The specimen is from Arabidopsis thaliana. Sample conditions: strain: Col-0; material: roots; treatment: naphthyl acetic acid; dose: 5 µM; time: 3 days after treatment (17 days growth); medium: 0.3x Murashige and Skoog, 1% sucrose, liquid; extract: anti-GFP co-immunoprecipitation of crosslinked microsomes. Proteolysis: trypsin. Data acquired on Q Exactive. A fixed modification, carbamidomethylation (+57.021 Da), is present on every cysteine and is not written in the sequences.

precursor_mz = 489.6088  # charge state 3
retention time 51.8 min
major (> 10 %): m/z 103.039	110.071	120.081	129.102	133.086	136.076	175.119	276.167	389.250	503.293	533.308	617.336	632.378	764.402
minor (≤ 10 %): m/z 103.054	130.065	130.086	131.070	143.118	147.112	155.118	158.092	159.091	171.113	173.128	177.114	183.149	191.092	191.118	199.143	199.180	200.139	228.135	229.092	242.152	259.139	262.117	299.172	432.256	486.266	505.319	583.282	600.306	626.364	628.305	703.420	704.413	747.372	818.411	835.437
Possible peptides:
#1 KYLGAVAFNNITR (confident)
Mods: none
Monoisotopic mass: 1465.8041 Da
Intensity explained: 69%
Precursor neutral mass: 1465.805 Da
Order taken from the database: K1-A5
Fragment ions:
120.081,imm F
175.119,y1
617.336,y5
533.308,b5
503.293,y4
136.076,imm Y
276.167,y2
632.378,b6
764.402,y6
389.250,y3
835.437,y7
747.372,y6-NH3
600.306,y5-NH3
703.420,b7
259.139,y2-NH3
143.118,internal-LG-CO
229.092,internal-NN
158.092,y1-NH3
171.113,internal-LG
262.117,internal-FN
200.139,internal-NI-CO
818.411,y7-NH3
242.152,internal-LGA
228.135,internal-NI
486.266,y4-NH3
299.172,internal-GAVA